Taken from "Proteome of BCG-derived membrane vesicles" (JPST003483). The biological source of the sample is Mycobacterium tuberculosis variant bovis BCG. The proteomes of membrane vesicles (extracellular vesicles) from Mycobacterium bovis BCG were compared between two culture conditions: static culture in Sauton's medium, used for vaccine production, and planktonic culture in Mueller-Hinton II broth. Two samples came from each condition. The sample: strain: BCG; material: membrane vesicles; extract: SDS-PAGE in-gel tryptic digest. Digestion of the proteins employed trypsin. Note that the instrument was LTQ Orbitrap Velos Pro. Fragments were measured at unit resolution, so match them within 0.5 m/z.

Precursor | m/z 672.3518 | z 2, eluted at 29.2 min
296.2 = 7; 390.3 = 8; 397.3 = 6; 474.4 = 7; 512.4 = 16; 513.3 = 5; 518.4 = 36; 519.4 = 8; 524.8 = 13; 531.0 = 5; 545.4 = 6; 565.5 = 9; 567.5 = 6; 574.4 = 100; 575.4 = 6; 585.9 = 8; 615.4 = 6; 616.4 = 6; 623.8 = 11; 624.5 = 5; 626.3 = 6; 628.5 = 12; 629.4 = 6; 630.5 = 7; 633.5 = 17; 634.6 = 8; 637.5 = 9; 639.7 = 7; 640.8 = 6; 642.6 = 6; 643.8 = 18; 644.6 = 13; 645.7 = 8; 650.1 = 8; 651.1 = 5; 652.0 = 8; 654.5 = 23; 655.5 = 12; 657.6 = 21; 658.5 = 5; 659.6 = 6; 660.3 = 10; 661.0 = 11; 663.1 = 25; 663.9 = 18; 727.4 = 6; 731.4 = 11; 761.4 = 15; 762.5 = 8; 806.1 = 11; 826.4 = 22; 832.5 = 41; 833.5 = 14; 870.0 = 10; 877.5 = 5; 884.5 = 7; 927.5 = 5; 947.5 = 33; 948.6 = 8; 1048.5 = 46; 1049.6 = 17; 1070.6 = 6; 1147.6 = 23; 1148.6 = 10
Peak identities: y3 +NTR at 390.3, y4 +K at 518.4, y5 +D at 633.5, y6 +Q at 761.4, y7 +A at 832.5, y8 +D at 947.5, y8++ at 474.4, y9 +T at 1048.5, y9++ at 524.8, y10 +V at 1147.6, y10++ at 574.4, y11++ +V at 623.8, b3 +PVV at 296.2, b4 +T at 397.3, b5 +D at 512.4, b8 +AQD at 826.4, y10-H2O++ or b6-H2O at 565.5, b5 isotope at 513.3, y4 isotope at 519.4, y5 isotope at 634.6, y6 isotope at 762.5, y7 isotope at 833.5, y8 isotope at 948.6, y9 isotope at 1049.6, y10 isotope at 1148.6
Peptide: PVVTDAQDKNTR
Assignment confidence: 0.99
Lower-ranked matches: none
Modified residues: none
Monoisotopic mass: 1342.6841 Da
Explained intensity: 57%
Cleavages seen: 9 of 11
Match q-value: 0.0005
Source protein: Dihydrolipoyllysine-residue acyltransferase component of branched-chain alpha-ketoacid dehydrogenase complex (bkdC, O06159)
Protein positions: 270-281